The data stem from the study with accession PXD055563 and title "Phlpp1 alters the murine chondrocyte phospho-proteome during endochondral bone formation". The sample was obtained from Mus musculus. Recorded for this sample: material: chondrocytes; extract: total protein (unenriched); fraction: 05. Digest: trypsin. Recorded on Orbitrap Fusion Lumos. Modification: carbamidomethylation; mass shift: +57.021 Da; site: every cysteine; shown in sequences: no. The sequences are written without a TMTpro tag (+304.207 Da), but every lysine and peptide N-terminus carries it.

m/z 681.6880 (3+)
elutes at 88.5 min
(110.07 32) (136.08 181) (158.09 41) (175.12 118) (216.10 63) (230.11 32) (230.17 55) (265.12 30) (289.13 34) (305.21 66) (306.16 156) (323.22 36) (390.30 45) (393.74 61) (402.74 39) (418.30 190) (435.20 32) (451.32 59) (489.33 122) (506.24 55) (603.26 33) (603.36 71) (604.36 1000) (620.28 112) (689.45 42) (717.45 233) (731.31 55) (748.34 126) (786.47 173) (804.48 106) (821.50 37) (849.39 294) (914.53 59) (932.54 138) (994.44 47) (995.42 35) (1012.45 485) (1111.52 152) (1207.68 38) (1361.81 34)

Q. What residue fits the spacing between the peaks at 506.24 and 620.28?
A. Taking the difference yields 114.04, in agreement with asparagine (N), residue mass 114.04.

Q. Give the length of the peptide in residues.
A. It contains 15 residues.

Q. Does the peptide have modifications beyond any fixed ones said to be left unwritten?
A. No.

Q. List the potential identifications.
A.
1. IADISQVYTQNAEMR [99%]

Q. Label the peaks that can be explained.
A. 175.12 [y1 +R], 306.16 [y2 +M], 435.20 [y3 +E], 506.24 [y4 +A], 620.28 [y5 +N], 748.34 [y6 +Q], 849.39 [y7 +T], 1012.45 [y8 +Y], 1111.52 [y9 +V], 418.30 [b1 +I], 489.33 [b2 +A], 604.36 [b3 +D], 717.45 [b4 +I], 804.48 [b5 +S], 932.54 [b6 +Q], 158.09 [y1-17], 289.13 [y2-17], 603.26 [y5-17], 731.31 [y6-17], 994.44 [y8-18], 995.42 [y8-17], 786.47 [b5-18], 914.53 [b6-18], 390.30 [a1], 689.45 [a4], 216.10 [SQ internal], 230.11 [TQ internal], 265.12 [YT internal], 136.08 [immonium Y], 305.21 [intact tag]

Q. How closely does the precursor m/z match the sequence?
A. With a calculated m/z of 681.6882, the error comes to -0.3 ppm.

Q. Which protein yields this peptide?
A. Proteasome subunit alpha type-6 (Psma6, Q9QUM9), residues 118 to 132.

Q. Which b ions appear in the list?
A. b1, b2, b3, b4, b5 and b6.

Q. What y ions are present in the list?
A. y1, y2, y3, y4, y5, y6, y7, y8 and y9.